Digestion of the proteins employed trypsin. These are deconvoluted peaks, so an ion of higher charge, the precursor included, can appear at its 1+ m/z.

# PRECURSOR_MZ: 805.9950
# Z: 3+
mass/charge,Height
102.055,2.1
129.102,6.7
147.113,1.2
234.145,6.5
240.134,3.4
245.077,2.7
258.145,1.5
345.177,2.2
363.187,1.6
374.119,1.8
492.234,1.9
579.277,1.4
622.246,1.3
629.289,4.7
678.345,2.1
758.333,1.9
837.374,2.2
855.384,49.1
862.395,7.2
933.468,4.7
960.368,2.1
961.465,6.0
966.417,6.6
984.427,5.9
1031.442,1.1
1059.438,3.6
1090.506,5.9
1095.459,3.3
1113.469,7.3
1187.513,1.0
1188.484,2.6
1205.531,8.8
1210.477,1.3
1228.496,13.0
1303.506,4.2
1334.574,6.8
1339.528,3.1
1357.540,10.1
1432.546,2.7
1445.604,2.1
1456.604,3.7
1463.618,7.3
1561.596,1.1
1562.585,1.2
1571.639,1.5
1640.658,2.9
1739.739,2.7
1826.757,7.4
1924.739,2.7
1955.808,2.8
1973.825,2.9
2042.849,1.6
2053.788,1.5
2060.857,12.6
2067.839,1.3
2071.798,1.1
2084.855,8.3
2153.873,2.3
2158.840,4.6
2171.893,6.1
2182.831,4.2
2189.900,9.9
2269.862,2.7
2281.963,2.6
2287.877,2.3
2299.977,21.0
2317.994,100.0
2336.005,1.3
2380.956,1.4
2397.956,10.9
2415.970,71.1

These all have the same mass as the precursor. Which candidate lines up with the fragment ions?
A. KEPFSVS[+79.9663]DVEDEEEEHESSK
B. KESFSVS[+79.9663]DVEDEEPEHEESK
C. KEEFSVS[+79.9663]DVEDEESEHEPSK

Answer: B
Totals of matched b and y ions: 9 for A, 30 for B and 7 for C.

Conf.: 99%
Marked peaks:
147.11	y1 +K
234.15	y2 +S
363.19	y3 +E
492.23	y4 +E
629.29	y5 +H
758.33	y6 +E
855.38	y7 +P
984.43	y8 +E
1113.47	y9 +E
1228.50	y10 +D
1357.54	y11 +E
1456.60	y12 +V
1571.64	y13 +D
2071.80	y17
2158.84	y18 +S
2287.88	y19 +E
258.15	b2 +KE
345.18	b3 +S
579.28	b5 +FS
678.35	b6 +V
960.37	b8 +S[+79.9663]D
1059.44	b9 +V
1188.48	b10 +E
1303.51	b11 +D
1432.55	b12 +E
1561.60	b13 +E
1924.74	b16 +PEH
2053.79	b17 +E
2182.83	b18 +E
2269.86	b19 +S
129.10	y1-H2O
837.37	y7-H2O
966.42	y8-H2O
1095.46	y9-H2O
1210.48	y10-H2O
1339.53	y11-H2O
1739.74	y15-H3PO4
1973.83	y17-H3PO4
2060.86	y18-H3PO4
2189.90	y19-H3PO4
240.13	b2-H2O
862.40	b8-H3PO4
961.47	b9-H3PO4
1090.51	b10-H3PO4
1205.53	b11-H3PO4
1334.57	b12-H3PO4
1463.62	b13-H3PO4
1826.76	b16-H3PO4
1955.81	b17-H3PO4
2084.86	b18-H3PO4
2171.89	b19-H3PO4
1031.44	a9
2415.97	precursor
245.08	internal ED
374.12	internal EDE
622.25	internal PEHEE
102.06	imm. E